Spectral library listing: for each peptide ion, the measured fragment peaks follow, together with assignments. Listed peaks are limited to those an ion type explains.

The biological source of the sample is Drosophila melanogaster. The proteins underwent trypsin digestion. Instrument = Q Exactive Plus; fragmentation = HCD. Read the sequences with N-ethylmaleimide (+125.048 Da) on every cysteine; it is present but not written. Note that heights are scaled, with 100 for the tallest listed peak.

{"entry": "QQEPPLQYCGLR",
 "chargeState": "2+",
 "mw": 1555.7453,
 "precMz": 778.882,
 "peaks": [[136.076,14,"immonium Y"],[175.119,11,"y1"],[211.144,9,"internal-PL"],[239.114,16,"b2-H2O"],[240.098,34,"b2-NH3"],[257.125,15,"b2"],[368.157,28,"b3-H2O"],[369.140,10,"b3-NH3"],[386.167,13,"b3"],[537.775,9,"y8++"],[586.301,100,"y9++"],[736.346,16,"y5"],[769.876,60,"p-H2O++"],[864.405,13,"y6"],[1074.541,18,"y8"],[1171.594,71,"y9"],[1300.635,17,"y10"]]}
Posterior probability: 99%

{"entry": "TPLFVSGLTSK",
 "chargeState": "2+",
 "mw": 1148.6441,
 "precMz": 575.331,
 "peaks": [[84.081,8,"immonium K-NH3"],[86.097,100,"immonium L/I"],[120.081,27,"immonium F"],[129.103,15,"y1-H2O"],[147.113,10,"y1"],[171.113,27,"a2"],[183.149,14,"internal-PL-CO"],[199.108,28,"b2"],[211.144,15,"internal-PL"],[233.165,9,"internal-LF-CO"],[234.145,7,"y2"],[261.160,7,"internal-LF"],[294.181,6,"b3-H2O"],[312.192,21,"b3"],[335.193,7,"y3"],[459.261,10,"b4"],[505.300,6,"y5"],[524.806,29,"y10++"],[592.331,23,"y6"],[691.400,35,"y7"],[838.467,46,"y8"],[951.551,21,"y9"]]}
Posterior probability: 99%